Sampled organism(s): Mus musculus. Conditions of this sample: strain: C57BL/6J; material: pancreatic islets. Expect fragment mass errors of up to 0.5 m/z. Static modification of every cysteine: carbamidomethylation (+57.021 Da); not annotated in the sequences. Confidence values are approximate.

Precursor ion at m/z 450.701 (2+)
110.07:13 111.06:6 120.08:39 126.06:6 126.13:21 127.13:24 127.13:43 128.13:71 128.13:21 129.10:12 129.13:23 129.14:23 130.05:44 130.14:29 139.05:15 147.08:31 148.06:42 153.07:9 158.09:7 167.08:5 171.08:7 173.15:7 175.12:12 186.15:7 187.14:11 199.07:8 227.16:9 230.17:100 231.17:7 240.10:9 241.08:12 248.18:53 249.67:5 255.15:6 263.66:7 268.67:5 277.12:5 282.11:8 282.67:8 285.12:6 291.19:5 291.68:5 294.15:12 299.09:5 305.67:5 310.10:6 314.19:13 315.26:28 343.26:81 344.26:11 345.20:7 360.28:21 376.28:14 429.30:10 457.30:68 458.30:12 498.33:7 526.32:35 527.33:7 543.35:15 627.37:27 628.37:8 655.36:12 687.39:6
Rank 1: KM(+15.99)TT(+79.97)PAR
Match confidence: uncertain
Other possibilities: KM(+15.99)T(+79.97)TPAR (outside chance)
Neutral mass: 899.387 Da
Peak annotations, taking the likeliest candidate: {"y1": 175.12, "y3": 343.26, "b5": 655.36, "y1-NH3": 158.09, "b3-NH3": 360.28, "a2": 248.18}